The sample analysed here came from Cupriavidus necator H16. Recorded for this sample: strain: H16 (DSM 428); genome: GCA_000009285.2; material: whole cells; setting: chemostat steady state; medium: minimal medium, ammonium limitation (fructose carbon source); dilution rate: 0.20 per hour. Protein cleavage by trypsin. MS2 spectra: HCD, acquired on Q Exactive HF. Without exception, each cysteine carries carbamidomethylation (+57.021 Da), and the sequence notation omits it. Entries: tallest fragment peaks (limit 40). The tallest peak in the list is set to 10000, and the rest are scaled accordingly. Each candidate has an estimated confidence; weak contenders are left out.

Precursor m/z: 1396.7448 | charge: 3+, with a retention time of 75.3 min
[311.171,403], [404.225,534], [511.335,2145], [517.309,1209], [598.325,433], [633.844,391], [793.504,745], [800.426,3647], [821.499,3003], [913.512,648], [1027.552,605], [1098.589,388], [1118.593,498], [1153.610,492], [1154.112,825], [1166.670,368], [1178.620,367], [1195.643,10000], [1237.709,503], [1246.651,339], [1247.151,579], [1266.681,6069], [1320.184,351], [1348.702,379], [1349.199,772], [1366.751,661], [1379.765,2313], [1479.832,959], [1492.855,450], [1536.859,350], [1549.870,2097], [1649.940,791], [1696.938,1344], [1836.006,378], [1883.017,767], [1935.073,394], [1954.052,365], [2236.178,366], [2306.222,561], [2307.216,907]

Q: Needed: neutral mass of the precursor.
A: The calculation (m/z − 1.00728) × 3 returns 4187.213 Da.

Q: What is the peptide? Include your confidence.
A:
  RVAALPNVPTFAELGLGEVNDAAWFGLIAPANLPADIQTR [near certain]

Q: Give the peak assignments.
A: 311.171 = int PNV | 404.225 = y3 | 511.335 = b5 | 517.309 = y4 | 598.325 = y11 2+ | 633.844 = y12 2+ | 793.504 = a8 | 800.426 = y7 | 821.499 = b8 | 913.512 = y8 | 1027.552 = y9 | 1098.589 = y10 | 1153.610 = b23 2+ | 1154.112 = b23 2+ M+1 | 1166.670 = b11 | 1178.620 = y11-NH3 | 1195.643 = y11 | 1237.709 = b12 | 1246.651 = b24 2+ | 1247.151 = b24 2+ M+1 | 1266.681 = y12 | 1320.184 = b25 2+ | 1348.702 = b26 2+ | 1349.199 = b26 2+ M+1 | 1366.751 = b13 | 1379.765 = y13 | 1479.832 = b14 | 1492.855 = y14 | 1536.859 = b15 | 1549.870 = y15 | 1649.940 = b16 | 1696.938 = y16 | 1836.006 = b18 | 1883.017 = y17 | 1935.073 = b19 | 1954.052 = y18 | 2306.222 = b23 | 2307.216 = b23 M+1

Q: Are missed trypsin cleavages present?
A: 1, namely after R1.

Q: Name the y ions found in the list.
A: y3, y4, y7, y8, y9, y10, y11, y12, y13, y14, y15, y16, y17 and y18.

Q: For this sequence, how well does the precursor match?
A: Taking 1396.7462 as the calculated m/z, the error equals -1.0 ppm.

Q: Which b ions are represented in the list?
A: b5, b8, b11, b12, b13, b14, b15, b16, b18, b19, b23, b24, b25 and b26.